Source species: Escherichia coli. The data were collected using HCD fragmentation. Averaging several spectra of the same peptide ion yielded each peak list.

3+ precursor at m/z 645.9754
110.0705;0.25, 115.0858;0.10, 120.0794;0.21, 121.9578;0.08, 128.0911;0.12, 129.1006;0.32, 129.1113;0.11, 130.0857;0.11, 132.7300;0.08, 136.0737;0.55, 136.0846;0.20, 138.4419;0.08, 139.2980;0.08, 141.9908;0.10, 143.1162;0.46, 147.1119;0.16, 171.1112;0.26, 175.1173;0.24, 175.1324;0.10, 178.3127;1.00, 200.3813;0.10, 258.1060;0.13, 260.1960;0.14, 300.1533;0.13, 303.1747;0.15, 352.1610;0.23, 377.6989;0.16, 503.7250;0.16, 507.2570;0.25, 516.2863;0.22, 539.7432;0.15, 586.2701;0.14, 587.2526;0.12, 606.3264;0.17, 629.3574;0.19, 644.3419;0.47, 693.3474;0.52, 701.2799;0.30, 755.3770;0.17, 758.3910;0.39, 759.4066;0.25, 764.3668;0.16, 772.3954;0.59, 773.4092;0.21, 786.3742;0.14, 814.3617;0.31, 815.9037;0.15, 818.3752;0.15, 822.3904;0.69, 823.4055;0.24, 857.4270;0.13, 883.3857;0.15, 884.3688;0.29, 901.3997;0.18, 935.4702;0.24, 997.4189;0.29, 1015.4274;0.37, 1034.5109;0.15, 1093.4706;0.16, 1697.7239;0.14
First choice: VDHYADLSNVESVM(ox)AAAK, almost certain
Modified residues: oxidation on M14; Formula: C82H130N22O30S; Theoretical neutral mass: 1934.9044 Da; Intensity explained: 47%; Bond coverage: 12 of 17
Peak labels:
110.0705;0.25 [immonium H], 115.0858;0.10 [?], 120.0794;0.21 [?], 121.9578;0.08 [?], 128.0911;0.12 [?], 129.1006;0.32 [y1-H2O], 129.1113;0.11 [?], 130.0857;0.11 [y1-NH3], 132.7300;0.08 [?], 136.0737;0.55 [immonium Y], 136.0846;0.20 [?], 138.4419;0.08 [?], 139.2980;0.08 [?], 141.9908;0.10 [?], 143.1162;0.46 [?], 147.1119;0.16 [y1], 171.1112;0.26 [?], 175.1173;0.24 [?], 175.1324;0.10 [?], 178.3127;1.00 [?], 200.3813;0.10 [?], 258.1060;0.13 [b4^2], 260.1960;0.14 [?], 300.1533;0.13 [internal ADL], 303.1747;0.15 [?], 352.1610;0.23 [b3], 377.6989;0.16 [?], 503.7250;0.16 [?], 507.2570;0.25 [y5], 516.2863;0.22 [?], 539.7432;0.15 [?], 586.2701;0.14 [b5], 587.2526;0.12 [?], 606.3264;0.17 [y6], 629.3574;0.19 [y7-CH4SO], 644.3419;0.47 [?], 693.3474;0.52 [y7], 701.2799;0.30 [b6], 755.3770;0.17 [?], 758.3910;0.39 [y8-CH4SO], 759.4066;0.25 [y8-CH4SO+i], 764.3668;0.16 [?], 772.3954;0.59 [?], 773.4092;0.21 [?], 786.3742;0.14 [a7], 814.3617;0.31 [b7], 815.9037;0.15 [?], 818.3752;0.15 [?], 822.3904;0.69 [y8], 823.4055;0.24 [y8+i], 857.4270;0.13 [?], 883.3857;0.15 [b8-H2O], 884.3688;0.29 [?], 901.3997;0.18 [b8], 935.4702;0.24 [?], 997.4189;0.29 [b9-H2O], 1015.4274;0.37 [b9], 1034.5109;0.15 [?], 1093.4706;0.16 [?], 1697.7239;0.14 [?]